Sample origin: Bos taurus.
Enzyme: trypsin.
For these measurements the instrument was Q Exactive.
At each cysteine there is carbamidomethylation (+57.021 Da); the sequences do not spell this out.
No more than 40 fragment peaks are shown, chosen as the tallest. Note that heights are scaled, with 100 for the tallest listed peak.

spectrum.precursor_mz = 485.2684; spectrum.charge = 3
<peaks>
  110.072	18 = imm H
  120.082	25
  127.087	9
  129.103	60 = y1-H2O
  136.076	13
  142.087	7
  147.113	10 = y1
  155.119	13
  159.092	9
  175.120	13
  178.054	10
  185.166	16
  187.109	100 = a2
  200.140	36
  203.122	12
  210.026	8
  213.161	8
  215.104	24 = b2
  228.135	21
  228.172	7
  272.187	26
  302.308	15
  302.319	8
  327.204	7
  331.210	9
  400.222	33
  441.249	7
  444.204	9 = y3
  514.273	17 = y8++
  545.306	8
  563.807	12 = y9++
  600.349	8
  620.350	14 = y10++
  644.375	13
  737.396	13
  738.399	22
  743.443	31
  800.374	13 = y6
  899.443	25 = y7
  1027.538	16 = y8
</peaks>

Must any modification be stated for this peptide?
None.

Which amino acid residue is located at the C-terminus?
K (lysine).

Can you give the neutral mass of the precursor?
Neutral mass: 1452.783 Da; formula: (m/z − 1.00728) × 3.

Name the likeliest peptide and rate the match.
DVIVKVDQICHK, probability 99%

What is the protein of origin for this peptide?
SUMO-activating enzyme subunit 1 (SAE1, A2VE14), residues 137 to 148.

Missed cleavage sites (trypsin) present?
Yes, 1: after K5.

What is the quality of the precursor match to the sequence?
A theoretical m/z of 485.2659 puts the error at +5.1 ppm.

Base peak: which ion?
m/z 187.109 corresponds to a2, i.e. the first 2 residues (DV), charge 1+, minus CO.